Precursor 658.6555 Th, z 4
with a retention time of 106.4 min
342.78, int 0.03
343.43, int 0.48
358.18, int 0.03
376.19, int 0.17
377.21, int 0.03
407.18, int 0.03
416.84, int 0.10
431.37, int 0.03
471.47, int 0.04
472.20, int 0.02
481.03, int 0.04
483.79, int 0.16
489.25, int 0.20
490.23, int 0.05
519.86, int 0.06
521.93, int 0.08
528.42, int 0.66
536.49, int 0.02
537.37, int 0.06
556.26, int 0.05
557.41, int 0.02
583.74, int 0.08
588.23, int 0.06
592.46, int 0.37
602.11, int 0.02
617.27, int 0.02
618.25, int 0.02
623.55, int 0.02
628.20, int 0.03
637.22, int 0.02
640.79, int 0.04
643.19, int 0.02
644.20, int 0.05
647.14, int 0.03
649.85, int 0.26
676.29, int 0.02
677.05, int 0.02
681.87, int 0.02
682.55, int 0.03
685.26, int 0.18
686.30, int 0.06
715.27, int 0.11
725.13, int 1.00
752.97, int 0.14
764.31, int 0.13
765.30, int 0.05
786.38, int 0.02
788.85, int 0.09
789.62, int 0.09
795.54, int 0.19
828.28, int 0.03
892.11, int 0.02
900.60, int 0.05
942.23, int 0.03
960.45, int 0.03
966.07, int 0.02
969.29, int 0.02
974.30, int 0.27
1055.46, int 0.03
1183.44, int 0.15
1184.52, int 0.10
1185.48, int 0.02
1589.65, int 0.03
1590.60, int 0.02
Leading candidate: (+229.16)-NVLSGQNLQPPVIPLFPVIK(+229.16)
How sure: 99%
Elemental formula: C119[13C]8H209N27[15N]2O30
Calculated monoisotopic mass: 2630.5929 Da
Mass error: -0.0 ppm
Cleavages seen: 13 of 19
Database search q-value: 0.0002
Residues whose order the peaks leave open: N1-L3, G5-Q6, P11-I13, P14-L15
Assignments: 343.43 y4^2, 358.18 y1-H2O, 376.19 y1, 377.21 y1 13C, 416.84 y5^2, 472.20 y2-NH3, 489.25 y2, 490.23 y2 13C, 521.93 y7^2, 528.42 a3 or b8^2, 556.26 b3, 557.41 b3 13C, 588.23 y3, 592.46 b9^2, 640.79 b10^2, 643.19 b4, 676.29 y10^2, 685.26 y4, 686.30 y4 13C, 725.13 y11^2, 786.38 b13-H2O^2, 788.85 y12^2, 795.54 b13^2, 828.28 b6, 900.60 b15^2, 942.23 b7, 974.30 b16^2, 1055.46 b8, 1183.44 b9, 1184.52 b9 13C, 1589.65 b13, 1590.60 b13 13C

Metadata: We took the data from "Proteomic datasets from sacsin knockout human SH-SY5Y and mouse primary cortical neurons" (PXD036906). The sample analysed here came from Mus musculus. Digestion enzyme: trypsin. Tandem mass spectra were obtained by CID. Fragment masses are of low resolution, good to about 0.5 m/z.